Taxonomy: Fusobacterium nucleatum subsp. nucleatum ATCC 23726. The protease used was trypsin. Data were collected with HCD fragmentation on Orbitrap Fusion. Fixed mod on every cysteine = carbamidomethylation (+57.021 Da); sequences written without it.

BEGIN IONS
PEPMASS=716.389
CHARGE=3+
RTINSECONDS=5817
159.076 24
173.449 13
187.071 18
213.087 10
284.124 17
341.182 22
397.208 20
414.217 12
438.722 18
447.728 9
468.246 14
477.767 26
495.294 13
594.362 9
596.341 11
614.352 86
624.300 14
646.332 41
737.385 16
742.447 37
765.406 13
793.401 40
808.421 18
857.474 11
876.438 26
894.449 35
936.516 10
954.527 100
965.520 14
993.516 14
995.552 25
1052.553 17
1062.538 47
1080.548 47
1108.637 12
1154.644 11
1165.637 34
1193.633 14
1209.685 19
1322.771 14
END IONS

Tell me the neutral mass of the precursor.
Using (m/z − 1.00728) × 3, the mass is 2146.145 Da.

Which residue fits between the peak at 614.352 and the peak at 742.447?
Subtraction gives 128.095, which matches the residue mass of lysine (K) (128.095).

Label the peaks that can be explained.
GE-CO internal at 159.076 | GE internal at 187.071 | PD internal at 213.087 | PGE internal at 284.124 | PDK internal at 341.182 | b6++ at 397.208 | b7-H2O++ at 438.722 | b7++ at 447.728 | PGELA internal at 468.246 | y9++ at 477.767 | y6-H2O at 596.341 | y6 at 614.352 | PDKPGE internal at 624.300 | b5 at 646.332 | y7 at 742.447 | a6 at 765.406 | b6 at 793.401 | y8 at 857.474 | b7-H2O at 876.438 | b7 at 894.449 | y9-H2O at 936.516 | y9 at 954.527 | a8 at 965.520 | b8 at 993.516 | a9 at 1052.553 | b9-H2O at 1062.538 | b9 at 1080.548 | y11 at 1154.644 | a10 at 1165.637 | b10 at 1193.633

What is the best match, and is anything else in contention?
DRIFNFTVSIPDKPGELAK (confident)

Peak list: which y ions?
y6, y7, y8, y9 and y11.

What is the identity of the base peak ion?
m/z 954.527 is labelled y9, which refers to the last 9 residues (PDKPGELAK), charge 1+.

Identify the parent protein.
threonine ammonia-lyase (ilvA, D5RDB3), residues 321 to 339.